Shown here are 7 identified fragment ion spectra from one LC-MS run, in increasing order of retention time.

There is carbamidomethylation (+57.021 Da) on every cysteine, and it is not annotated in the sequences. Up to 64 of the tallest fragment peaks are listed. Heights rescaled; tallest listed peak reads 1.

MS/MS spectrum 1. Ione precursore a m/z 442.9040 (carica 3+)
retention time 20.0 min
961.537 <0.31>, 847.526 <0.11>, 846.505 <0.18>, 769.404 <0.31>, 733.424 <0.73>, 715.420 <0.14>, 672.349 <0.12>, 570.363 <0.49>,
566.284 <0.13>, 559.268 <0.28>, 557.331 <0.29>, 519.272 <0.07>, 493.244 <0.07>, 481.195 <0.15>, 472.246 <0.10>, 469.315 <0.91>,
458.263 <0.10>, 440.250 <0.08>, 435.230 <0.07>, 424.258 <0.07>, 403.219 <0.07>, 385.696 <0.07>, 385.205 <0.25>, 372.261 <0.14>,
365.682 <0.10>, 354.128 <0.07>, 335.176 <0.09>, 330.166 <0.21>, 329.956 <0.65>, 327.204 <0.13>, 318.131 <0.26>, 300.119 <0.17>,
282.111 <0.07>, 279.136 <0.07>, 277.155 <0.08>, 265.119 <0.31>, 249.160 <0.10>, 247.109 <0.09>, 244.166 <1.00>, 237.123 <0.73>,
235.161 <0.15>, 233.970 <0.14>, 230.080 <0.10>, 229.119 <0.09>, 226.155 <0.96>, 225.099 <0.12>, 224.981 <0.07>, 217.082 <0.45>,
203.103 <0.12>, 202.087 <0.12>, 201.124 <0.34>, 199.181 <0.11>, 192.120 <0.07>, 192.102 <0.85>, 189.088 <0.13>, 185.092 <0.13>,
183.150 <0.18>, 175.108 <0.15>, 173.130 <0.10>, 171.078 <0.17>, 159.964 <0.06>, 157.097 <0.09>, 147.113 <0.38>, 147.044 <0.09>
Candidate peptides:
- YTTDIYTPKPK, secure, 99%
Monoisotopic mass: 1325.6867 Da
Ion assignments:
961.537 <0.31> (y8), 847.526 <0.11> (?), 846.505 <0.18> (y7), 769.404 <0.31> (?), 733.424 <0.73> (y6), 715.420 <0.14> (y6-H2O), 672.349 <0.12> (?), 570.363 <0.49> (y5),
566.284 <0.13> (?), 559.268 <0.28> (?), 557.331 <0.29> (?), 519.272 <0.07> (?), 493.244 <0.07> (?), 481.195 <0.15> (b4), 472.246 <0.10> (?), 469.315 <0.91> (y4),
458.263 <0.10> (?), 440.250 <0.08> (?), 435.230 <0.07> (?), 424.258 <0.07> (TPKP internal), 403.219 <0.07> (?), 385.696 <0.07> (?), 385.205 <0.25> (?), 372.261 <0.14> (y3),
365.682 <0.10> (?), 354.128 <0.07> (?), 335.176 <0.09> (?), 330.166 <0.21> (TDI internal), 329.956 <0.65> (?), 327.204 <0.13> (TPK internal), 318.131 <0.26> (TTD internal), 300.119 <0.17> (TTD-H2O internal),
282.111 <0.07> (?), 279.136 <0.07> (?), 277.155 <0.08> (?), 265.119 <0.31> (b2), 249.160 <0.10> (?), 247.109 <0.09> (b2-H2O), 244.166 <1.00> (y2), 237.123 <0.73> (a2),
235.161 <0.15> (y4²⁺), 233.970 <0.14> (?), 230.080 <0.10> (?), 229.119 <0.09> (?), 226.155 <0.96> (y2-H2O), 225.099 <0.12> (?), 224.981 <0.07> (?), 217.082 <0.45> (?),
203.103 <0.12> (?), 202.087 <0.12> (?), 201.124 <0.34> (?), 199.181 <0.11> (?), 192.120 <0.07> (?), 192.102 <0.85> (?), 189.088 <0.13> (?), 185.092 <0.13> (?),
183.150 <0.18> (?), 175.108 <0.15> (?), 173.130 <0.10> (?), 171.078 <0.17> (?), 159.964 <0.06> (?), 157.097 <0.09> (?), 147.113 <0.38> (y1), 147.044 <0.09> (?)
Looks chimeric with: KLESVPISHMGK (3+, m/z 442.58): 335.18 = y3 | 458.26 = b4 | 557.33 = b5 | 559.27 = y5 | 672.35 = y6 | 769.40 = y7

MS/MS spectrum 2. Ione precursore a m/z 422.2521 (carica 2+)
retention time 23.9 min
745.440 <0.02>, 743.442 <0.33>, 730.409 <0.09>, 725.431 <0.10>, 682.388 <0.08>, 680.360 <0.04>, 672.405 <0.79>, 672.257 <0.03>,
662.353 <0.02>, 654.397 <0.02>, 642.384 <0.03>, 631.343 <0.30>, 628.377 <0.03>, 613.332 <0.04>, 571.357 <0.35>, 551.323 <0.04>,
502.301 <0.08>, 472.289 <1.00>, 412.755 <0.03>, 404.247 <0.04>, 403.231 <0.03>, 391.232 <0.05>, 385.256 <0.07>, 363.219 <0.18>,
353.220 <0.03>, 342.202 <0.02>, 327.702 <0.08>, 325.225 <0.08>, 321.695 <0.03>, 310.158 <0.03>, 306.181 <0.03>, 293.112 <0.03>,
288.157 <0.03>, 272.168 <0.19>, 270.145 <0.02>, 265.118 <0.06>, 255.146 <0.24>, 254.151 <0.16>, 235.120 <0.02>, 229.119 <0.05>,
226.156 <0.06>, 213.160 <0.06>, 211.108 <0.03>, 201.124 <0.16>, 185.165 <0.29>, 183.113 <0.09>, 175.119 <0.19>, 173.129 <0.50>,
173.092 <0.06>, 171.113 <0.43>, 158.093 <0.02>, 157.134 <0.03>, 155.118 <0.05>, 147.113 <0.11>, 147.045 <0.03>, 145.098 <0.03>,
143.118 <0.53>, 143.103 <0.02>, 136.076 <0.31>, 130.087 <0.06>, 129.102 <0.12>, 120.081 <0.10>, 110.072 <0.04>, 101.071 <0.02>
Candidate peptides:
- LVEVLDR, probable, 90%
Monoisotopic mass: 842.4862 Da
Ion assignments:
745.440 <0.02> (?), 743.442 <0.33> (?), 730.409 <0.09> (y6), 725.431 <0.10> (?), 682.388 <0.08> (?), 680.360 <0.04> (?), 672.405 <0.79> (?), 672.257 <0.03> (?),
662.353 <0.02> (?), 654.397 <0.02> (?), 642.384 <0.03> (?), 631.343 <0.30> (y5), 628.377 <0.03> (?), 613.332 <0.04> (y5-H2O), 571.357 <0.35> (?), 551.323 <0.04> (?),
502.301 <0.08> (y4), 472.289 <1.00> (?), 412.755 <0.03> (?), 404.247 <0.04> (?), 403.231 <0.03> (y3), 391.232 <0.05> (?), 385.256 <0.07> (?), 363.219 <0.18> (?),
353.220 <0.03> (?), 342.202 <0.02> (b3), 327.702 <0.08> (?), 325.225 <0.08> (?), 321.695 <0.03> (?), 310.158 <0.03> (?), 306.181 <0.03> (?), 293.112 <0.03> (?),
288.157 <0.03> (?), 272.168 <0.19> (?), 270.145 <0.02> (?), 265.118 <0.06> (?), 255.146 <0.24> (?), 254.151 <0.16> (?), 235.120 <0.02> (?), 229.119 <0.05> (?),
226.156 <0.06> (?), 213.160 <0.06> (b2), 211.108 <0.03> (?), 201.124 <0.16> (?), 185.165 <0.29> (a2), 183.113 <0.09> (?), 175.119 <0.19> (y1), 173.129 <0.50> (?),
173.092 <0.06> (?), 171.113 <0.43> (?), 158.093 <0.02> (y1-NH3), 157.134 <0.03> (?), 155.118 <0.05> (?), 147.113 <0.11> (?), 147.045 <0.03> (?), 145.098 <0.03> (?),
143.118 <0.53> (?), 143.103 <0.02> (?), 136.076 <0.31> (?), 130.087 <0.06> (?), 129.102 <0.12> (?), 120.081 <0.10> (?), 110.072 <0.04> (?), 101.071 <0.02> (?)

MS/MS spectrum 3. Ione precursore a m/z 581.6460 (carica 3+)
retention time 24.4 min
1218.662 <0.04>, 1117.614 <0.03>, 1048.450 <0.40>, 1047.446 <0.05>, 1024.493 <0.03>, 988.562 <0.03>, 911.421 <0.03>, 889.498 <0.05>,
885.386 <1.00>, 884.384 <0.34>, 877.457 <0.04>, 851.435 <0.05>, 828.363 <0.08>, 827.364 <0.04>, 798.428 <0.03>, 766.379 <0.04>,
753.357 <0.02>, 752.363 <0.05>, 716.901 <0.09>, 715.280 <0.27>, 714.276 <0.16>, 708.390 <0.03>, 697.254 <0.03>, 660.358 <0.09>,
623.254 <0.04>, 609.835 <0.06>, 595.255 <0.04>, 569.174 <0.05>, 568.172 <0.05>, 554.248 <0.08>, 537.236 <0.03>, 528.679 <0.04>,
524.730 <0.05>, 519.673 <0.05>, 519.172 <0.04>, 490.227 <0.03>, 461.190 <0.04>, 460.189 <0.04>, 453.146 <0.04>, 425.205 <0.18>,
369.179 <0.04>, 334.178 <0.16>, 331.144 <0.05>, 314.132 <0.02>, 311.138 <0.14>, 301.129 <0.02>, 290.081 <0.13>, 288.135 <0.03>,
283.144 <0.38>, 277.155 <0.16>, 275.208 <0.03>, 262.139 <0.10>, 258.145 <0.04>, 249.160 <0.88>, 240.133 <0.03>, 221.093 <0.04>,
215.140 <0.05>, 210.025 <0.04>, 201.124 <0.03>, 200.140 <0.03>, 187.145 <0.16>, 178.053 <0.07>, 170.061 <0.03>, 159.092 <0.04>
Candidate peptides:
- FYLTTEVDKEEIKK, secure, 99%
Monoisotopic mass: 1741.9138 Da
Ion assignments:
1218.662 <0.04> (y10), 1117.614 <0.03> (y9), 1048.450 <0.40> (?), 1047.446 <0.05> (?), 1024.493 <0.03> (?), 988.562 <0.03> (y8), 911.421 <0.03> (?), 889.498 <0.05> (y7),
885.386 <1.00> (?), 884.384 <0.34> (?), 877.457 <0.04> (?), 851.435 <0.05> (?), 828.363 <0.08> (?), 827.364 <0.04> (?), 798.428 <0.03> (y13²⁺), 766.379 <0.04> (?),
753.357 <0.02> (?), 752.363 <0.05> (?), 716.901 <0.09> (y12²⁺), 715.280 <0.27> (?), 714.276 <0.16> (?), 708.390 <0.03> (y12-NH3²⁺), 697.254 <0.03> (?), 660.358 <0.09> (y11²⁺),
623.254 <0.04> (?), 609.835 <0.06> (y10²⁺), 595.255 <0.04> (?), 569.174 <0.05> (?), 568.172 <0.05> (?), 554.248 <0.08> (?), 537.236 <0.03> (?), 528.679 <0.04> (?),
524.730 <0.05> (?), 519.673 <0.05> (?), 519.172 <0.04> (?), 490.227 <0.03> (?), 461.190 <0.04> (?), 460.189 <0.04> (?), 453.146 <0.04> (?), 425.205 <0.18> (?),
369.179 <0.04> (?), 334.178 <0.16> (?), 331.144 <0.05> (?), 314.132 <0.02> (?), 311.138 <0.14> (b2), 301.129 <0.02> (?), 290.081 <0.13> (?), 288.135 <0.03> (?),
283.144 <0.38> (a2), 277.155 <0.16> (?), 275.208 <0.03> (y2), 262.139 <0.10> (?), 258.145 <0.04> (?), 249.160 <0.88> (?), 240.133 <0.03> (?), 221.093 <0.04> (?),
215.140 <0.05> (?), 210.025 <0.04> (?), 201.124 <0.03> (?), 200.140 <0.03> (?), 187.145 <0.16> (?), 178.053 <0.07> (?), 170.061 <0.03> (?), 159.092 <0.04> (?)
Looks chimeric with: LYGICEYDK (2+, m/z 580.77): 262.14 = y2 | 277.16 = b2 | 334.18 = b3 | 425.21 = y3 | 554.25 = y4 | 714.28 = y5 | 827.36 = y6 | 884.38 = y7 | 1047.45 = y8

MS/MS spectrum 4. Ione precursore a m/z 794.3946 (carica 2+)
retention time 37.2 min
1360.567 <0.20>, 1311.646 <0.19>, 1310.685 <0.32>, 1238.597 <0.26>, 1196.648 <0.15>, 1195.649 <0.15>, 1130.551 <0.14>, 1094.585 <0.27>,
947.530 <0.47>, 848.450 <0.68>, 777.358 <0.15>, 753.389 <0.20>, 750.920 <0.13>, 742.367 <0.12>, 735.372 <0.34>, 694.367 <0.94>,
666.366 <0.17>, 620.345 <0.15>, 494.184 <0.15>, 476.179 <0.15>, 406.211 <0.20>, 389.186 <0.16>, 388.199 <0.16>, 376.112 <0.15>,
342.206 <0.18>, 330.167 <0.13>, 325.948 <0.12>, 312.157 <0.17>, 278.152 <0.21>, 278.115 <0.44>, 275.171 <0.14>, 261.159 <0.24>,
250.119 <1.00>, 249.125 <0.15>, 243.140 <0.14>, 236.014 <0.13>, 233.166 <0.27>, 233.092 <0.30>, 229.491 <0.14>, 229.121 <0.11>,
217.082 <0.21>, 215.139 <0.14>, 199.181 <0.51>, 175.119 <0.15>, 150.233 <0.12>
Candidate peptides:
- NYDTFVLDTIQMK, secure, 99%
Monoisotopic mass: 1586.7650 Da
Ion assignments:
1360.567 <0.20> (?), 1311.646 <0.19> (?), 1310.685 <0.32> (y11), 1238.597 <0.26> (?), 1196.648 <0.15> (y10 isotope), 1195.649 <0.15> (y10), 1130.551 <0.14> (?), 1094.585 <0.27> (y9),
947.530 <0.47> (y8), 848.450 <0.68> (y7), 777.358 <0.15> (?), 753.389 <0.20> (?), 750.920 <0.13> (?), 742.367 <0.12> (?), 735.372 <0.34> (y6), 694.367 <0.94> (?),
666.366 <0.17> (?), 620.345 <0.15> (y5), 494.184 <0.15> (b4), 476.179 <0.15> (b4-H2O), 406.211 <0.20> (y3), 389.186 <0.16> (y3-NH3), 388.199 <0.16> (?), 376.112 <0.15> (b3-NH3),
342.206 <0.18> (?), 330.167 <0.13> (LDT internal), 325.948 <0.12> (?), 312.157 <0.17> (LDT-H2O internal), 278.152 <0.21> (y2), 278.115 <0.44> (b2), 275.171 <0.14> (?), 261.159 <0.24> (?),
250.119 <1.00> (a2), 249.125 <0.15> (TF internal), 243.140 <0.14> (?), 236.014 <0.13> (?), 233.166 <0.27> (?), 233.092 <0.30> (?), 229.491 <0.14> (?), 229.121 <0.11> (?),
217.082 <0.21> (DT internal), 215.139 <0.14> (TI internal), 199.181 <0.51> (?), 175.119 <0.15> (?), 150.233 <0.12> (?)

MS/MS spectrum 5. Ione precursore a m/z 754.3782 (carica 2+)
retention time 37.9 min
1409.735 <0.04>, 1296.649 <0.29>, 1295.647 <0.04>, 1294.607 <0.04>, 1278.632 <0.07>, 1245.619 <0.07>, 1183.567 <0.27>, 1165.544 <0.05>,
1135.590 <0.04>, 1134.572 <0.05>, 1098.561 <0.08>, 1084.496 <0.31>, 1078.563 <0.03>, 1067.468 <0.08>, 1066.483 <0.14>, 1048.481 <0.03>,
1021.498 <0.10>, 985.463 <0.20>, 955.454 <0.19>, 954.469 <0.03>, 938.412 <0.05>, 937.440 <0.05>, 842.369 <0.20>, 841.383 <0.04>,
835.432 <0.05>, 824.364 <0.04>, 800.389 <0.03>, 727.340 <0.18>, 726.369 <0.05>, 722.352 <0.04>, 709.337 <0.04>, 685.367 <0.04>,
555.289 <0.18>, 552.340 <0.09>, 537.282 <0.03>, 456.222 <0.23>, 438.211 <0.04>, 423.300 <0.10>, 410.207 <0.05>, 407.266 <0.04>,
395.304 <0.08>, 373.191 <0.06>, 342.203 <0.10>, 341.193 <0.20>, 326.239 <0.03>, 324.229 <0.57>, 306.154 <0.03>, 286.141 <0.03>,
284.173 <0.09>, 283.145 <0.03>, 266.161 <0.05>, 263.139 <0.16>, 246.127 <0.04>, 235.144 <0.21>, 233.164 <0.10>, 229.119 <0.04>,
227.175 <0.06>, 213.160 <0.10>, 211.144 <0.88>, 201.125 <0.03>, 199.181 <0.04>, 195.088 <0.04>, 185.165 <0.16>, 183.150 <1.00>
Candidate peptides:
- VYFIGQDYDFLK, probable, 90%
Monoisotopic mass: 1506.7395 Da
Ion assignments:
1409.735 <0.04> (?), 1296.649 <0.29> (?), 1295.647 <0.04> (?), 1294.607 <0.04> (?), 1278.632 <0.07> (?), 1245.619 <0.07> (y10), 1183.567 <0.27> (?), 1165.544 <0.05> (?),
1135.590 <0.04> (?), 1134.572 <0.05> (?), 1098.561 <0.08> (y9), 1084.496 <0.31> (?), 1078.563 <0.03> (?), 1067.468 <0.08> (?), 1066.483 <0.14> (?), 1048.481 <0.03> (?),
1021.498 <0.10> (?), 985.463 <0.20> (y8), 955.454 <0.19> (?), 954.469 <0.03> (?), 938.412 <0.05> (?), 937.440 <0.05> (?), 842.369 <0.20> (?), 841.383 <0.04> (?),
835.432 <0.05> (?), 824.364 <0.04> (?), 800.389 <0.03> (y6), 727.340 <0.18> (?), 726.369 <0.05> (?), 722.352 <0.04> (?), 709.337 <0.04> (?), 685.367 <0.04> (y5),
555.289 <0.18> (?), 552.340 <0.09> (?), 537.282 <0.03> (?), 456.222 <0.23> (?), 438.211 <0.04> (?), 423.300 <0.10> (?), 410.207 <0.05> (b3), 407.266 <0.04> (y3),
395.304 <0.08> (?), 373.191 <0.06> (?), 342.203 <0.10> (?), 341.193 <0.20> (?), 326.239 <0.03> (?), 324.229 <0.57> (?), 306.154 <0.03> (?), 286.141 <0.03> (?),
284.173 <0.09> (?), 283.145 <0.03> (?), 266.161 <0.05> (?), 263.139 <0.16> (b2), 246.127 <0.04> (?), 235.144 <0.21> (a2), 233.164 <0.10> (?), 229.119 <0.04> (?),
227.175 <0.06> (?), 213.160 <0.10> (?), 211.144 <0.88> (?), 201.125 <0.03> (?), 199.181 <0.04> (?), 195.088 <0.04> (?), 185.165 <0.16> (?), 183.150 <1.00> (?)

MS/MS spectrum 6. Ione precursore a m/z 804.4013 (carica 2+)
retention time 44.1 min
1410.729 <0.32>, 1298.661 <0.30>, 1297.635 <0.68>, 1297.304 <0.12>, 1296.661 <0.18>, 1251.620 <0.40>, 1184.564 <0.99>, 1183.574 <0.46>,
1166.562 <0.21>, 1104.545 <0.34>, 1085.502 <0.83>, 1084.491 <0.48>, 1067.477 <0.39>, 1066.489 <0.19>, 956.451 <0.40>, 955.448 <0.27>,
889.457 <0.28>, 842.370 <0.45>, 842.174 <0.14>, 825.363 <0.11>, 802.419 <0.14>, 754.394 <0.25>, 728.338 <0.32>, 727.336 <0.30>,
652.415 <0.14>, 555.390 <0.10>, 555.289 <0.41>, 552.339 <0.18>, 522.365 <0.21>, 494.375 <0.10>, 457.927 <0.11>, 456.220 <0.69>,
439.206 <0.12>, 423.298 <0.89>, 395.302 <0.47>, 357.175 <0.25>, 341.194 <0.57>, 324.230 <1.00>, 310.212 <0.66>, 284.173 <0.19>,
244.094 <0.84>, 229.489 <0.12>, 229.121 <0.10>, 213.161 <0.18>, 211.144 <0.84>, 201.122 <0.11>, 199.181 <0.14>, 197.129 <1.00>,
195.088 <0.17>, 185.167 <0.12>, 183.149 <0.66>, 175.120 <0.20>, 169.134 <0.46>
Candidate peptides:
- DQLFSQSFVSFFR, probable, 90%
Monoisotopic mass: 1606.7780 Da
Ion assignments:
1410.729 <0.32> (?), 1298.661 <0.30> (?), 1297.635 <0.68> (?), 1297.304 <0.12> (?), 1296.661 <0.18> (?), 1251.620 <0.40> (y10), 1184.564 <0.99> (?), 1183.574 <0.46> (?),
1166.562 <0.21> (?), 1104.545 <0.34> (y9), 1085.502 <0.83> (?), 1084.491 <0.48> (?), 1067.477 <0.39> (?), 1066.489 <0.19> (?), 956.451 <0.40> (?), 955.448 <0.27> (?),
889.457 <0.28> (y7), 842.370 <0.45> (?), 842.174 <0.14> (?), 825.363 <0.11> (?), 802.419 <0.14> (y6), 754.394 <0.25> (?), 728.338 <0.32> (?), 727.336 <0.30> (?),
652.415 <0.14> (?), 555.390 <0.10> (?), 555.289 <0.41> (?), 552.339 <0.18> (?), 522.365 <0.21> (?), 494.375 <0.10> (?), 457.927 <0.11> (?), 456.220 <0.69> (?),
439.206 <0.12> (?), 423.298 <0.89> (?), 395.302 <0.47> (?), 357.175 <0.25> (b3), 341.194 <0.57> (?), 324.230 <1.00> (?), 310.212 <0.66> (?), 284.173 <0.19> (?),
244.094 <0.84> (b2), 229.489 <0.12> (?), 229.121 <0.10> (?), 213.161 <0.18> (?), 211.144 <0.84> (?), 201.122 <0.11> (?), 199.181 <0.14> (?), 197.129 <1.00> (?),
195.088 <0.17> (?), 185.167 <0.12> (?), 183.149 <0.66> (?), 175.120 <0.20> (y1), 169.134 <0.46> (?)

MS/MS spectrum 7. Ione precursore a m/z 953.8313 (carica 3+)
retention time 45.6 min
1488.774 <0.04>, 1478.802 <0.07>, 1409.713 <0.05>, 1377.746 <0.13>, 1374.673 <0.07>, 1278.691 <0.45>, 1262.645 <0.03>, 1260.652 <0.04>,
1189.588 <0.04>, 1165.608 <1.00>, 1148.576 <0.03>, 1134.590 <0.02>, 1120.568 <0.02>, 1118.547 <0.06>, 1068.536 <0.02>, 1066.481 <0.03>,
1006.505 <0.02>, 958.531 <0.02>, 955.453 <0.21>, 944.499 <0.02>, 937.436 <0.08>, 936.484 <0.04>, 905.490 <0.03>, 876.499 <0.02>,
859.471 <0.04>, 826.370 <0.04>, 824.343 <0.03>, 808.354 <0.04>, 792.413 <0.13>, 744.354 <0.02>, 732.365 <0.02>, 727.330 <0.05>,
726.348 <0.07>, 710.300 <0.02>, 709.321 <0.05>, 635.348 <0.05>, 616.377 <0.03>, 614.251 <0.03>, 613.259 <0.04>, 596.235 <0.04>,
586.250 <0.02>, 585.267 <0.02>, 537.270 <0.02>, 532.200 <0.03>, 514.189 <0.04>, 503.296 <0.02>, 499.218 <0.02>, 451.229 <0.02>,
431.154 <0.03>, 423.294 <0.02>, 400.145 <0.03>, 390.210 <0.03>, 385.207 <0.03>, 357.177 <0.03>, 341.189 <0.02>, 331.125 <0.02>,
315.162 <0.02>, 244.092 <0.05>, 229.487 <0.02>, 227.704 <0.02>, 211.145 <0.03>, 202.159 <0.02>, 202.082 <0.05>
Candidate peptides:
- ENILQSYILSNPINAACVNELLTNR, probable, 90%
Monoisotopic mass: 2858.4596 Da
Ion assignments:
1488.774 <0.04> (?), 1478.802 <0.07> (?), 1409.713 <0.05> (?), 1377.746 <0.13> (?), 1374.673 <0.07> (y12), 1278.691 <0.45> (?), 1262.645 <0.03> (?), 1260.652 <0.04> (y11),
1189.588 <0.04> (y10), 1165.608 <1.00> (?), 1148.576 <0.03> (?), 1134.590 <0.02> (?), 1120.568 <0.02> (?), 1118.547 <0.06> (y9), 1068.536 <0.02> (?), 1066.481 <0.03> (?),
1006.505 <0.02> (?), 958.531 <0.02> (y8), 955.453 <0.21> (?), 944.499 <0.02> (?), 937.436 <0.08> (?), 936.484 <0.04> (?), 905.490 <0.03> (?), 876.499 <0.02> (?),
859.471 <0.04> (y7), 826.370 <0.04> (?), 824.343 <0.03> (?), 808.354 <0.04> (?), 792.413 <0.13> (?), 744.354 <0.02> (?), 732.365 <0.02> (?), 727.330 <0.05> (?),
726.348 <0.07> (?), 710.300 <0.02> (?), 709.321 <0.05> (?), 635.348 <0.05> (?), 616.377 <0.03> (y5), 614.251 <0.03> (?), 613.259 <0.04> (?), 596.235 <0.04> (?),
586.250 <0.02> (?), 585.267 <0.02> (?), 537.270 <0.02> (?), 532.200 <0.03> (?), 514.189 <0.04> (?), 503.296 <0.02> (y4), 499.218 <0.02> (?), 451.229 <0.02> (?),
431.154 <0.03> (?), 423.294 <0.02> (?), 400.145 <0.03> (?), 390.210 <0.03> (y3), 385.207 <0.03> (?), 357.177 <0.03> (b3), 341.189 <0.02> (?), 331.125 <0.02> (?),
315.162 <0.02> (?), 244.092 <0.05> (b2), 229.487 <0.02> (?), 227.704 <0.02> (?), 211.145 <0.03> (?), 202.159 <0.02> (?), 202.082 <0.05> (?)

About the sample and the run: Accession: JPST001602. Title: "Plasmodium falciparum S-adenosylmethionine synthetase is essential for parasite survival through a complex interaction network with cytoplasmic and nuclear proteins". Recorded for this sample: organism: Plasmodium falciparum; strain: NF54; extract: streptavidin pull-down of biotinylated proteins; method: nanoLC-MS/MS Orbitrap Exploris 480 DDA positive mode. The digestion used trypsin. Fragmentation technique: HCD.